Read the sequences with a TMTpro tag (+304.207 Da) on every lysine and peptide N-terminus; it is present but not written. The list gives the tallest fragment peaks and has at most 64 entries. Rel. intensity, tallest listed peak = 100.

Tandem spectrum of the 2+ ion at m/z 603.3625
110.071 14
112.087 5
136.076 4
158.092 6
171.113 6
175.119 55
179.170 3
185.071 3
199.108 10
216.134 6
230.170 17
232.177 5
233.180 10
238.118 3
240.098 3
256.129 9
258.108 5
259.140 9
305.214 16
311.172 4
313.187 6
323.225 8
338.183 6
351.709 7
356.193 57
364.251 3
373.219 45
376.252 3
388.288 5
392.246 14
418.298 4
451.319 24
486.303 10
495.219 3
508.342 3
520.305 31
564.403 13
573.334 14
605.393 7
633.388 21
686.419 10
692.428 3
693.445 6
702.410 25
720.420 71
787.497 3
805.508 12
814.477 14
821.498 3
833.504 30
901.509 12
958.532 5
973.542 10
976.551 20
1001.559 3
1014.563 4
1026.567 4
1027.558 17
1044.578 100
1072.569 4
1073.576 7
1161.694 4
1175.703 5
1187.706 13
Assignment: SQISIPTR - 0.99
Chemical formula: C46[13C]7H93N13[15N]2O16
Share of listed intensity explained: 55%
Protein match: Selenocysteine-specific elongation factor (Eefsec, Q9JHW4)
Location: 197-204
Taxon: Mus musculus
Measured neutral mass: 1204.710 Da
Order taken from the database: P6-T7
Ions assigned:
112.087	imm(R-NH3)
158.092	y1-NH3
171.113	internal PT-CO
175.119	y1
199.108	internal PT
259.140	y2-NH3
305.214	whole tag
356.193	y3-NH3
364.251	a1
373.219	y3
392.246	b1
486.303	y4
520.305	b2
573.334	y5
605.393	a3
633.388	b3
686.419	y6
692.428	a4
702.410	b4-H2O
720.420	b4
805.508	a5
814.477	y7
833.504	b5

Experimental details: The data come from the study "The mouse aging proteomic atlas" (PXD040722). Sample: Mus musculus. The sample: strain: C57BL/6J; genotype: wild type; mixed in run: ages 6, 15, 24 and 30 months. Cleaved with trypsin. Acquired on Orbitrap Fusion Lumos.